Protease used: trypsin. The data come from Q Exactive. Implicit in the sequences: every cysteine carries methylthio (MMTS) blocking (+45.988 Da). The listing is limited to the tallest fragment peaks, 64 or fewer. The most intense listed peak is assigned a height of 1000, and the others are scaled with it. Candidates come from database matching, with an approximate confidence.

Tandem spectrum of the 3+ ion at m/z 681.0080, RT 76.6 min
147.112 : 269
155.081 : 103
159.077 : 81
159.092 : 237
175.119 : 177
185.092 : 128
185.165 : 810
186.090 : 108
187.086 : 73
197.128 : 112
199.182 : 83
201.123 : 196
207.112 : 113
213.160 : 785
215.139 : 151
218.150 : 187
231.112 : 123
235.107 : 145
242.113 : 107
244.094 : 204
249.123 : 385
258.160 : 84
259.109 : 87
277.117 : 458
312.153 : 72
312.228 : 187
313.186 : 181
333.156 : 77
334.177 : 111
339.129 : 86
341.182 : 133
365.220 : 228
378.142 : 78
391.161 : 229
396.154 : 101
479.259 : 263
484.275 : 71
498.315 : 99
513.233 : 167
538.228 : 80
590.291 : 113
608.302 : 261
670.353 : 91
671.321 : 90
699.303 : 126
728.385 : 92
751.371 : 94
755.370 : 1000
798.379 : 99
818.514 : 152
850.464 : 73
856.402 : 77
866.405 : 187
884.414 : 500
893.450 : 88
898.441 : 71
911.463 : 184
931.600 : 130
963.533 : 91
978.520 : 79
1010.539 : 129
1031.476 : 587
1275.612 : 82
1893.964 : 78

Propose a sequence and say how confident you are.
{"VIVWN[Deamidated]GPSGVFEFENFAK": 0.95}

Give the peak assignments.
| m/z | ion |
|---|---|
| 755.370 | y6 |
| 185.165 | a2 |
| 213.160 | b2 |
| 1031.476 | y8 |
| 884.414 | y7 |
| 277.117 | int. FE |
| 249.123 | int. FE-28 |
| 147.112 | y1 |
| 479.259 | y4 |
| 608.302 | y5 |
| 159.092 | imm. W |
| 391.161 | int. FEN |
| 365.220 | y3 |
| 244.094 | int. EN |
| 201.123 | y2-17 |
| 866.405 | y7-18 |
| 218.150 | y2 |
| 312.228 | b3 |
| 911.463 | b9 |
| 341.182 | int. PSGV |
| 1010.539 | b10 |
| 185.092 | int. PS |
| 590.291 | y5-18 |
| 242.113 | int. GPS |
| 155.081 | int. GP |
| 670.353 | b6 |
| 893.450 | b9-18 |
| 259.109 | int. FE-18 |
| 538.228 | int. FENF |
| 333.156 | int. NFA |